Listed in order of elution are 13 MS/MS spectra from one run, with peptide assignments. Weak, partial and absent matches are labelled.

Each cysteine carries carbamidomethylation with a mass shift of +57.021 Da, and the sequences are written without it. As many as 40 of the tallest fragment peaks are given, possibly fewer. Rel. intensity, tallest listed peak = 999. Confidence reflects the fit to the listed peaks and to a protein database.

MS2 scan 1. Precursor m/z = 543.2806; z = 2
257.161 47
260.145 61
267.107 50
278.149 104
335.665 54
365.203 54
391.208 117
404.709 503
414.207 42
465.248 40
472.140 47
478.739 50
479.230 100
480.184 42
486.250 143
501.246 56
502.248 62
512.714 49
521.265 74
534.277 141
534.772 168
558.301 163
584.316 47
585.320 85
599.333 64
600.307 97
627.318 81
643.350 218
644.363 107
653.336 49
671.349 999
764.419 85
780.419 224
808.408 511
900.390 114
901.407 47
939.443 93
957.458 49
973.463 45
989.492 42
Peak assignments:
y2-H2O+ 260.145
y2+ 278.149
b7++ 404.709
y4+ 486.250
b4+ 501.246
parent-H2O++ 534.277
parent-NH3++ 534.772
y5+ 585.320
b5+ 600.307
a6+ 643.350
b6-H2O+ 653.336
b6+ 671.349
b7+ 808.408
b8+ 939.443
Rank 1: TRNEVAHMK
Estimated confidence: 98%
Order not shown by the fragments: T1-E4

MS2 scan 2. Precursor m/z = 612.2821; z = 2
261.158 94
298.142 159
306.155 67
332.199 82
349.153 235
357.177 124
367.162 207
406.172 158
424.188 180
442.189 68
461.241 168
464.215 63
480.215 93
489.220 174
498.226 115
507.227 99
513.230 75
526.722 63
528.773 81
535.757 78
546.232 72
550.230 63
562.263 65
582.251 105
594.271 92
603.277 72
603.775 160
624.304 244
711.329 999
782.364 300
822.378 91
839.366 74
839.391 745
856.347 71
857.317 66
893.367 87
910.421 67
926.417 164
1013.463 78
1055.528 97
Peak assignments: no assignments
Rank 1: no peptide assigned

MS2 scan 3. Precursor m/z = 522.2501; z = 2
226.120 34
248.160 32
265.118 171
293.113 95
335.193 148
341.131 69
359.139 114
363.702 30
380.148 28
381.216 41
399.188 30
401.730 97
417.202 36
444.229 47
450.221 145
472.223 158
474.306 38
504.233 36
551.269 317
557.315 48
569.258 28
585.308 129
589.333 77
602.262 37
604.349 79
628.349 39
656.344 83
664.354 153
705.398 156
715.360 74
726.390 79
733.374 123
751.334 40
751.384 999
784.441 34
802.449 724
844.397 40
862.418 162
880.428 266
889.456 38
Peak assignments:
a2+ 265.118
b2+ 293.113
y3+ 335.193
b3+ 380.148
internal-SLTD 417.202
y4+ 450.221
y5+ 551.269
y6+ 664.354
y7-H2O+ 733.374
y7+ 751.384
y8-H2O+ 862.418
y8+ 880.428
Rank 1: YESLTDTSK
Estimated confidence: 70%
Lower-ranked matches: YESLTDSTK (confidence 20%)
Another sequence also explains some of the peaks.

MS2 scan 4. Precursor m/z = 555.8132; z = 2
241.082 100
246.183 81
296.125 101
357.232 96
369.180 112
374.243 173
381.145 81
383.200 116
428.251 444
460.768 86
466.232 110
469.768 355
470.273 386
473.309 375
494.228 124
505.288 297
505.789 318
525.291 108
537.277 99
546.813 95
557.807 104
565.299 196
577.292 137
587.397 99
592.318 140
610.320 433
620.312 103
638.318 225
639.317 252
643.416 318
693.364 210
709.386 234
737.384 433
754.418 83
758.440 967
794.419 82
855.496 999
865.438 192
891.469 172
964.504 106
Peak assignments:
y2+ 246.183
internal-T[Dehydrated]PD 296.125
y3+ 374.243
y8++ 428.251
y9-H2O++ 460.768
y9++ 469.768
y9++ isotope 470.273
y4+ 473.309
y10++ 505.288
y10++ isotope 505.789
parent-H2O++ 546.813
a7+ 610.320
b7-H2O+ 620.312
b7+ 638.318
y6+ 643.416
a8+ 709.386
b8+ 737.384
y7+ 758.440
y8+ 855.496
b9+ 865.438
b10+ 964.504
Rank 1: TAT[Dehydrated]PDGLVQVK
Estimated confidence: 85%
Order not shown by the fragments: G6-L7

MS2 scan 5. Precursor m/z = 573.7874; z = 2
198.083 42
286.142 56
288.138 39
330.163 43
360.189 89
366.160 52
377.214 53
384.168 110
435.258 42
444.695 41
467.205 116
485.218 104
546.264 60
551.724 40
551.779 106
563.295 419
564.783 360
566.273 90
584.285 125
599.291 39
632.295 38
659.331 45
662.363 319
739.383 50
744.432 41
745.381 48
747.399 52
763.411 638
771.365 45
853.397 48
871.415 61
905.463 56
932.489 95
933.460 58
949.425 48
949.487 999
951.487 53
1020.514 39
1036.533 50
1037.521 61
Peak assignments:
internal-WT 288.138
y3-NH3+ 360.189
b3-H2O+ 366.160
y3+ 377.214
b3+ 384.168
b4-H2O+ 467.205
b4+ 485.218
y4-NH3+ 546.264
y4+ 563.295
parent-H2O++ 564.783
b5-H2O+ 566.273
b5+ 584.285
y5+ 662.363
y6+ 763.411
b7-H2O+ 853.397
b7+ 871.415
y7+ 949.487
Rank 1: QS[Dehydrated]WTVWTTR
Estimated confidence: 85%
Order not shown by the fragments: Q1-S2, T8-R9

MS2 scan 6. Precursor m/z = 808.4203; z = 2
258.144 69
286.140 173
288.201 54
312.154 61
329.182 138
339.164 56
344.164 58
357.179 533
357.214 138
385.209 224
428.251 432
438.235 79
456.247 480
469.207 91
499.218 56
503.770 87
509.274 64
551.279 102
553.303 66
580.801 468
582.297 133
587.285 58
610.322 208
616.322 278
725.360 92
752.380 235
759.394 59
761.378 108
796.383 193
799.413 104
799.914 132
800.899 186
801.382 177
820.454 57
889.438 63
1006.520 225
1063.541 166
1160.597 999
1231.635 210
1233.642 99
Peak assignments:
internal-N[Deamidated]GI 286.140
internal-N[Deamidated]GIA 357.179
a4+ 357.214
b4+ 385.209
a5+ 428.251
y4+ 438.235
b5+ 456.247
y10++ 503.770
y5+ 509.274
b6+ 553.303
y12++ 580.801
b7+ 610.322
y13++ 616.322
y8+ 796.383
parent-H2O++ 799.413
parent-NH3++ 799.914
b9+ 820.454
b11+ 1006.520
y11+ 1063.541
y12+ 1160.597
y13+ 1231.635
Rank 1: VN[Deamidated]GIAPGPIADTAGFSK
Estimated confidence: 95%
Order not shown by the fragments: V1-I4, P8-I9, A10-D11, G14-K17

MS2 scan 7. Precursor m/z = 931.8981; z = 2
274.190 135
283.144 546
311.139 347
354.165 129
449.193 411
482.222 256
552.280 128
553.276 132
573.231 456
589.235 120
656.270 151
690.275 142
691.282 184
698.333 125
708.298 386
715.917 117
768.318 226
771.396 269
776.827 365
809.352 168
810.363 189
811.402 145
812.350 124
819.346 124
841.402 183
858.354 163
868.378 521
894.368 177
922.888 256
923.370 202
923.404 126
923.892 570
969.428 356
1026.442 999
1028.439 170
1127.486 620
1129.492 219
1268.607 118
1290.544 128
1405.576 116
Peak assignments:
a2+ 283.144
b2+ 311.139
y3+ 449.193
b4+ 573.231
y13-NH3++ 768.318
y13++ 776.827
b6-H2O+ 819.346
y14++ 858.354
y7+ 868.378
b7+ 894.368
parent-H2O++ 922.888
parent-NH3++ 923.370
y8+ 969.428
y9+ 1026.442
y10+ 1127.486
y11+ 1290.544
y12+ 1405.576
Rank 1: FYFDYTGTGNTFNCR
Estimated confidence: 75%

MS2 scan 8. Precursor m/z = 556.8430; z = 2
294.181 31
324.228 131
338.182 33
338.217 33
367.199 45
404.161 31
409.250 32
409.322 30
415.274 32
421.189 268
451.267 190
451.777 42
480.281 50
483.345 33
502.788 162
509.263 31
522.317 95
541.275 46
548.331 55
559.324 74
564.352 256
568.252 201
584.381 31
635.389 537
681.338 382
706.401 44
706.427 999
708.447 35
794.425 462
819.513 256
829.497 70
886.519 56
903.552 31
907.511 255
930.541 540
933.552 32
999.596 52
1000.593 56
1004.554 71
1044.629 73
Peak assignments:
b3+ 294.181
y2+ 338.182
y3+ 451.267
y8++ 451.777
parent-NH3++ 548.331
y4+ 564.352
y5+ 635.389
y6+ 706.427
y7+ 819.513
y9+ 999.596
y9+ isotope 1000.593
Rank 1: LPT[Dehydrated]IAAIIYR
Estimated confidence: 90%
Order not shown by the fragments: Y9-R10

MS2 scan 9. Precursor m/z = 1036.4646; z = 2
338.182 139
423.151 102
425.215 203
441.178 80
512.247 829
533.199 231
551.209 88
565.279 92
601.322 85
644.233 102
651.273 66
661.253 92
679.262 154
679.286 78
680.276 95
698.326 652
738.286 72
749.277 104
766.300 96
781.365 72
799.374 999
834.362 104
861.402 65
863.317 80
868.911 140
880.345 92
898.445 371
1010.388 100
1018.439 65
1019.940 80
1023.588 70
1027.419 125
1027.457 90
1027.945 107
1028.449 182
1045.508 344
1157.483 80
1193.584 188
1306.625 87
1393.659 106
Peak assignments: no assignments
Rank 1: no peptide assigned

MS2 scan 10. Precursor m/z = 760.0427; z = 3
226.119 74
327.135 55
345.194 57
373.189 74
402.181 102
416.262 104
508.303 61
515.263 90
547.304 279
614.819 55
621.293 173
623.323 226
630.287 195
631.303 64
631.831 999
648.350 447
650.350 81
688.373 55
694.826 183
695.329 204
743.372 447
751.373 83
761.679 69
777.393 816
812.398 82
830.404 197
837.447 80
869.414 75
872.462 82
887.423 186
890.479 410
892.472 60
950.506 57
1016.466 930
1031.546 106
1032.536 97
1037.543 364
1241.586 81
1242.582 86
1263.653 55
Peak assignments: no assignments
Rank 1: no reliable match

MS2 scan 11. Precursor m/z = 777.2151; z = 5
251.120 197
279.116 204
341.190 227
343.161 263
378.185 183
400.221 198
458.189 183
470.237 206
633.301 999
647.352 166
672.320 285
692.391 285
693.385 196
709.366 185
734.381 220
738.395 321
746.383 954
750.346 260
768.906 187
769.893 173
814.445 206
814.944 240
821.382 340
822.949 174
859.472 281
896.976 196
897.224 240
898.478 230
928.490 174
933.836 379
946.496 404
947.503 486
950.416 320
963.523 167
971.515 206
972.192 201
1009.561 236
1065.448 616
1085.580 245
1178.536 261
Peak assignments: no assignments
Rank 1: no confident match

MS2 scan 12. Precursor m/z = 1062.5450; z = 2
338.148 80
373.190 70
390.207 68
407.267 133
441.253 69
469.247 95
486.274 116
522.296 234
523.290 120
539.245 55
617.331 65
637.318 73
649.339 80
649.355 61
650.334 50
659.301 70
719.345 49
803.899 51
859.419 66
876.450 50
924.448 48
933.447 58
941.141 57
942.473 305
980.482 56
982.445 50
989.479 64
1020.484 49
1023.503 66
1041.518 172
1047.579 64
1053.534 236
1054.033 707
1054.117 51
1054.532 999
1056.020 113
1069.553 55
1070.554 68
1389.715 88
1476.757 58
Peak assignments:
b3+ 373.190
y3+ 407.267
b4-NH3+ 469.247
b4+ 486.274
y4+ 522.296
b5+ 649.339
y11-H2O++ 650.334
y5+ 659.301
b6-NH3+ 719.345
y7+ 859.419
y15++ 876.450
y16-NH3++ 933.447
parent-H2O++ 1053.534
parent-NH3++ 1054.033
parent-NH3++ isotope 1054.532
y9+ 1069.553
y9+ isotope 1070.554
Rank 1: QIMLYSATFPLTVDDFIK with a sodium ion in place of a proton (+21.982 Da) (unlocalised)
Estimated confidence: 40%

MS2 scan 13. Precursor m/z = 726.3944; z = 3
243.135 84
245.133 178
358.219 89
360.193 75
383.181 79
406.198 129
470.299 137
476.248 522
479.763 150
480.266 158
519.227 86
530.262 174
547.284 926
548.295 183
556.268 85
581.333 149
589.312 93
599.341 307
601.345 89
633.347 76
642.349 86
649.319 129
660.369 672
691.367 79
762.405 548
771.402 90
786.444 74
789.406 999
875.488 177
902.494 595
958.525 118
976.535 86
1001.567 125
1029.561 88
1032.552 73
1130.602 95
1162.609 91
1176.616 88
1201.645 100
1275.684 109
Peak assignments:
internal-LE 243.135
internal-LEY 406.198
b5+ 470.299
y5+ 476.248
y6-NH3+ 530.262
y6+ 547.284
b6-H2O+ 581.333
b6+ 599.341
y7+ 660.369
b7+ 762.405
y8-H2O+ 771.402
y8+ 789.406
b8+ 875.488
y9+ 902.494
b9-H2O+ 958.525
b9+ 976.535
y10+ 1001.567
b10-H2O+ 1029.561
y11+ 1130.602
b11+ 1176.616
y12+ 1201.645
b12+ 1275.684
Rank 1: TAAILEYLTAEVLELAGNASK
Estimated confidence: 99%
Order not shown by the fragments: T1-L5, G17-K21

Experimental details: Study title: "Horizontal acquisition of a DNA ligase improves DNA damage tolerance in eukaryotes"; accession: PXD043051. The sample originates from Adineta vaga. Sample details: material: whole animal soluble protein extract. Proteolysis was carried out with trypsin. Recorded on timsTOF Pro.